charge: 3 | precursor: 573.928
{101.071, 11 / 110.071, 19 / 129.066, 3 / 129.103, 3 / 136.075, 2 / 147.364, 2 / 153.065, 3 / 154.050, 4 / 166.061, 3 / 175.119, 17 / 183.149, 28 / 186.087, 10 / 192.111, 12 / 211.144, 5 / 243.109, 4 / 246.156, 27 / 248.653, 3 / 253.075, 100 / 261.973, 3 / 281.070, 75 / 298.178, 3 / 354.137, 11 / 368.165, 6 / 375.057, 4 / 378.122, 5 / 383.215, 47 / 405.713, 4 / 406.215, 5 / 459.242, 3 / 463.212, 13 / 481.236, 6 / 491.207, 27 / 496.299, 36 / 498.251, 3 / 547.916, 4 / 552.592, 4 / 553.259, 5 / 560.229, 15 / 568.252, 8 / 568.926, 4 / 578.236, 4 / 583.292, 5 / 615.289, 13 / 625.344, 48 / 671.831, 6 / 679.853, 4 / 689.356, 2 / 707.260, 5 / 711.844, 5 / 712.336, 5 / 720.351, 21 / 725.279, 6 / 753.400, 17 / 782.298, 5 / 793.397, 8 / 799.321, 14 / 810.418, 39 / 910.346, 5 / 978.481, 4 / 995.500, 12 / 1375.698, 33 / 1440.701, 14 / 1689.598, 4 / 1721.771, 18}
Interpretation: C[Pyro-carbamidomethyl]HPISM[Oxidation]GQGQEIHAR [75%]
Observed mass: 1718.762 Da
Marked peaks: imm Q at 101.071; imm H at 110.071; y(1) at 175.119; int PI-CO at 183.149; int GQ at 186.087; y(3)++ at 192.111; int PI at 211.144; int GQG at 243.109; y(2) at 246.156; y(4)++ at 248.653; a(2) at 253.075; b(2) at 281.070; int PIS at 298.178; b(6)-H2O++ at 354.137; b(3) at 378.122; y(3) at 383.215; y(7)++ at 405.713; a(4) at 463.212; b(4) at 491.207; y(4) at 496.299; y(9)++ at 498.251; prec-CH4SO+++ at 552.592; b(5)-H2O at 560.229; prec-NH3+++ at 568.252; b(5) at 578.236; y(11)-CH4SO++ at 583.292; y(11)++ at 615.289; y(5) at 625.344; y(12)++ at 671.831; b(6)-H2O at 707.260; y(13)-NH3++ at 711.844; y(13)++ at 720.351; b(6) at 725.279; y(6) at 753.400; b(7) at 782.298; y(7)-NH3 at 793.397; y(7) at 810.418; b(8) at 910.346; y(9)-NH3 at 978.481; y(9) at 995.500

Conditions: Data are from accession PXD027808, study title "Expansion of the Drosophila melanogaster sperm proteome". The origin of the sample is Drosophila melanogaster. The sample: strain: w1118; material: sperm from seminal vesicles; time: 7 days old; medium: cornmeal medium. Peptides were produced with trypsin as the protease. The instrument used was Q Exactive.